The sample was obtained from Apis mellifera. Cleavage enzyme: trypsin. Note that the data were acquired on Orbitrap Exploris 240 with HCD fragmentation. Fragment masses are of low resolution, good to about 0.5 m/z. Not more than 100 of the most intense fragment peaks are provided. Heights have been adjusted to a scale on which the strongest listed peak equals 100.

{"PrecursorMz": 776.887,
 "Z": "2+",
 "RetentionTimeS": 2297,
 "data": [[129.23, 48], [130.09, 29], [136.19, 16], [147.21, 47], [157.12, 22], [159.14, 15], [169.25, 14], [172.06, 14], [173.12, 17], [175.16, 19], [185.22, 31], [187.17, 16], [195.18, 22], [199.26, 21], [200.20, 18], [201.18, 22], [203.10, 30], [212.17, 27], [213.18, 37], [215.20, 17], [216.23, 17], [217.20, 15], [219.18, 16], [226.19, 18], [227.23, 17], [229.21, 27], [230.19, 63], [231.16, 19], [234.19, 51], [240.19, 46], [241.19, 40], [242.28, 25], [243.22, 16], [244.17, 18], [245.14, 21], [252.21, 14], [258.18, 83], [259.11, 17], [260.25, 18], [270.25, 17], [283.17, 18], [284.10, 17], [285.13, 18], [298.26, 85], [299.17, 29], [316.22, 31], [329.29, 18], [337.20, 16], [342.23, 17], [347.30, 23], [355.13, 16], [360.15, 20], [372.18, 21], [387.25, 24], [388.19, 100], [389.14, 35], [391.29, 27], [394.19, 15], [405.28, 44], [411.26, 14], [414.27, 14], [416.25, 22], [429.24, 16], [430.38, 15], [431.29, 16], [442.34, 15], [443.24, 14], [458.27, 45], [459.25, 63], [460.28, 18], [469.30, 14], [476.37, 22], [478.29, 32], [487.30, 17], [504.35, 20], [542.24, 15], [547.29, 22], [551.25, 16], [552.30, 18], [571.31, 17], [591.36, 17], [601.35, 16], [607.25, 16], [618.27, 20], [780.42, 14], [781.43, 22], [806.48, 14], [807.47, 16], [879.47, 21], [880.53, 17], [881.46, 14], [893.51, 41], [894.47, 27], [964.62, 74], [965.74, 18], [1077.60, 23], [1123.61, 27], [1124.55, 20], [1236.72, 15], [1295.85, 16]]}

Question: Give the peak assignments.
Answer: 129.23 -> y1-H2O, 147.21 -> y1, 216.23 -> y2-H2O, 230.19 -> a2, 234.19 -> y2, 240.19 -> b2-H2O, 258.18 -> b2, 329.29 -> y3-H2O, 347.30 -> y3, 387.25 -> b3-H2O, 388.19 -> b3-NH3, 389.14 -> b3-NH3 iso1, 405.28 -> b3, 458.27 -> b4-H2O, 459.25 -> b4-NH3, 476.37 -> b4, 478.29 -> y4, 571.31 -> b5-H2O, 607.25 -> y5, 806.48 -> y7, 893.51 -> y8, 894.47 -> y8 iso1, 964.62 -> y9, 965.74 -> y9 iso1, 1077.60 -> y10, 1295.85 -> y12

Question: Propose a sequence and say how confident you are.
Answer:
1) QEFAIASAQEMLSK (99%)

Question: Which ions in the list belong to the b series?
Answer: b2, b3 and b4.

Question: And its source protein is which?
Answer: Mitochondrial import inner membrane translocase subunit (725705, A0A7M7FZM2), residues 23 to 36.

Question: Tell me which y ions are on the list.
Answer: y1, y2, y3, y4, y5, y7, y8, y9, y10 and y12.